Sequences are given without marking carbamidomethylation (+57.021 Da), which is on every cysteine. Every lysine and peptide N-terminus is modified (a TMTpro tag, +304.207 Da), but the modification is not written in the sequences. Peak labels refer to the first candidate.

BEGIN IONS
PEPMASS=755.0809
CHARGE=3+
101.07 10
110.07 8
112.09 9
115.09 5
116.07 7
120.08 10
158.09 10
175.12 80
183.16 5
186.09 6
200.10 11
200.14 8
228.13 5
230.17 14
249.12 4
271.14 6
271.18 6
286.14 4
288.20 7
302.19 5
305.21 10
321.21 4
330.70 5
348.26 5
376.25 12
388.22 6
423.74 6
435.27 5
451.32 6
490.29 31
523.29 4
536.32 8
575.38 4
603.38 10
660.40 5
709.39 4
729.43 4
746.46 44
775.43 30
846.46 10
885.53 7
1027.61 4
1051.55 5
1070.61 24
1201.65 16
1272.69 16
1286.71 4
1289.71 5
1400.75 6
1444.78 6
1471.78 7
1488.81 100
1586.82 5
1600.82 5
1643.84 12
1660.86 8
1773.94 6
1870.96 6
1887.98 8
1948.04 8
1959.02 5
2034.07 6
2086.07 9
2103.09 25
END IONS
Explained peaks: 175.12 (y1 +R); 288.20 (y2 +L); 435.27 (y3 +F); 536.32 (y4 +T); 746.46 (y6 +PI); 1289.71 (y11); 709.39 (y12++ +Q); 1488.81 (y13 +A); 1660.86 (y15 +GD); 1773.94 (y16 +I); 1887.98 (y17 +N); 376.25 (b1 +A); 490.29 (b2 +N); 603.38 (b3 +I); 660.40 (b4 +G); 775.43 (b5 +D); 846.46 (b6 +A); 158.09 (y1-NH3); 271.18 (y2-NH3); 729.43 (y6-NH3); 885.53 (y7-NH3); 1070.61 (y9-NH3); 1201.65 (y10-NH3); 1272.69 (y11-NH3); 1400.75 (y12-NH3); 1471.78 (y13-NH3); 1586.82 (y14-NH3); 1643.84 (y15-NH3); 1870.96 (y17-NH3); 1959.02 (b16-NH3); 348.26 (a1); 575.38 (a3); 186.09 (internal GQ); 200.10 (internal AQ); 200.14 (internal NI-CO); 228.13 (internal NI); 249.12 (internal TF); 271.14 (internal AQA); 286.14 (internal IGD); 101.07 (Q immonium); 112.09 (R-NH3 immonium); 120.08 (F immonium); 305.21 (whole tag)
Sequences that fit:
#1 ANIGDAQAMGQRPITFLR - high
Theoretical neutral mass: 2262.2228 Da
Precursor error: -0.8 ppm
Matched intensity: 80%
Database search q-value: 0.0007
Neutral mass: 2262.221 Da
Order taken from the database: A8-R12, P13-I14

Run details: Source species: Homo sapiens. Recorded for this sample: strain: HepaRG. The enzyme used for digestion was trypsin.